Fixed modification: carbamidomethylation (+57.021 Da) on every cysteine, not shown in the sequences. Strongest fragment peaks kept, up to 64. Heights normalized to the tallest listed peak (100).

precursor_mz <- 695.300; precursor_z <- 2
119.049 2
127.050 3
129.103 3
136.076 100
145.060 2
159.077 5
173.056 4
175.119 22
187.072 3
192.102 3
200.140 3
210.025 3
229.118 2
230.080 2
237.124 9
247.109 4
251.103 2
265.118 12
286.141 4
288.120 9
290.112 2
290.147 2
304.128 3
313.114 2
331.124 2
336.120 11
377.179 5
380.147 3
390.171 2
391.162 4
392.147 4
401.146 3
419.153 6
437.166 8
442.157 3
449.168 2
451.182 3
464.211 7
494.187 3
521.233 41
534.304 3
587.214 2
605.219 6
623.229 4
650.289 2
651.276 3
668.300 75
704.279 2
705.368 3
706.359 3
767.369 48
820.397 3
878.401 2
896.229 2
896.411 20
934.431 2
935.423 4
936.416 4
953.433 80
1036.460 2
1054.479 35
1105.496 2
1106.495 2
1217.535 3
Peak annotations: 136.08 [Imm-Y] | 953.43 [y9+] | 668.30 [y6+] | 767.37 [y7+] | 521.23 [y5+] | 1054.48 [y10+] | 175.12 [y1+] | 896.41 [y8+] | 265.12 [internal YT] | 336.12 [b3+] | 237.12 [internal YT-CO] | 288.12 [internal TGE] | 437.17 [b4+] | 464.21 [y4+] | 419.15 [b4-H2O+] | 605.22 [b6-H2O+] | 159.08 [internal TG] | 377.18 [y3+] | 936.42 [y9-NH3+] | 623.23 [b6+] | 935.42 [y9-H2O+] | 247.11 [internal YT-H2O] | 286.14 [internal GEV] | 173.06 [b2+] | 651.28 [y6-NH3+] | 187.07 [internal GE] | 451.18 [internal YTGE] | 380.15 [internal DYT] | 1217.54 [y11+] | 494.19 [b5+] | 290.15 [y2+] | 1036.46 [y10-H2O+] | 878.40 [y8-H2O+] | 229.12 [internal EV] | 145.06 [a2+] | 650.29 [y6-H2O+]
Possible sequences: {"GDYTGEVFGSSDR": 0.99}
PTMs: none; Molecular formula: C58H84N16O24; Theoretical neutral mass: 1388.5844 Da; Intensity explained: 88%; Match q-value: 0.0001; Neutral mass: 1388.585 Da

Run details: The enzyme used for digestion was trypsin. The spectra come from Q Exactive, and fragmentation was by HCD.